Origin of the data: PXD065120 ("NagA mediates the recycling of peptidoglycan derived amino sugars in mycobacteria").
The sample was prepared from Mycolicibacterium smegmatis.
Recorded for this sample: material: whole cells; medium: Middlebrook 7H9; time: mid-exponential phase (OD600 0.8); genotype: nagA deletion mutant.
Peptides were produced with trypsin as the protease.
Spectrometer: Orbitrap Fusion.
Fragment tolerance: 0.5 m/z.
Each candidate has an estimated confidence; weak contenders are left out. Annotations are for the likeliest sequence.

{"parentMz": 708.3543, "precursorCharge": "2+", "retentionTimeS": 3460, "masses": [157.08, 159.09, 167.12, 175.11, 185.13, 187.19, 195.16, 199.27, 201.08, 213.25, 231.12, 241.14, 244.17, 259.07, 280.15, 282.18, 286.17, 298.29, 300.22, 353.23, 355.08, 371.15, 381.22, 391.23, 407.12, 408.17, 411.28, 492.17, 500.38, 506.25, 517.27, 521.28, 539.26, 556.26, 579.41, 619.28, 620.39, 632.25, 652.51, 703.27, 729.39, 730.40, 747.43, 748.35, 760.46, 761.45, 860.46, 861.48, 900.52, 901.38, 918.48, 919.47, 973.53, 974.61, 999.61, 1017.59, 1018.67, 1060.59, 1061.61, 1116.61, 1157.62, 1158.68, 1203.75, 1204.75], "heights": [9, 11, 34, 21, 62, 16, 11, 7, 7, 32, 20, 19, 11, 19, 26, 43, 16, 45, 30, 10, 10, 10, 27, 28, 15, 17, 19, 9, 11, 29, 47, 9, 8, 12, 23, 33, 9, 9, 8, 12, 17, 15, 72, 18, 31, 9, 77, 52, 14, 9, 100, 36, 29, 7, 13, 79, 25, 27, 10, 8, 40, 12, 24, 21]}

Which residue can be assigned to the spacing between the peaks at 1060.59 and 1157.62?
The interval measures 97.03 and matches proline (P), residue mass 97.05.

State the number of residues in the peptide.
Its length is 12 residues.

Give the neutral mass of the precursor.
Computed: 1414.694 Da. Method: (m/z − 1.00728) × 2.

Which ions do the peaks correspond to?
157.08 = y1-H2O; 175.11 = y1; 231.12 = a2; 241.14 = b2-H2O; 259.07 = b2; 286.17 = y2-H2O; 391.23 = y3; 506.25 = y4; 556.26 = b5; 579.41 = y10++; 619.28 = y5; 620.39 = y5 iso1; 729.39 = y6-H2O; 747.43 = y6; 748.35 = y6 iso1; 860.46 = y7; 861.48 = y7 iso1; 973.53 = y8; 974.61 = y8 iso1; 1060.59 = y9; 1061.61 = y9 iso1; 1157.62 = y10; 1158.68 = y10 iso1

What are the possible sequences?
1) EEPSLIQIDSER 0.99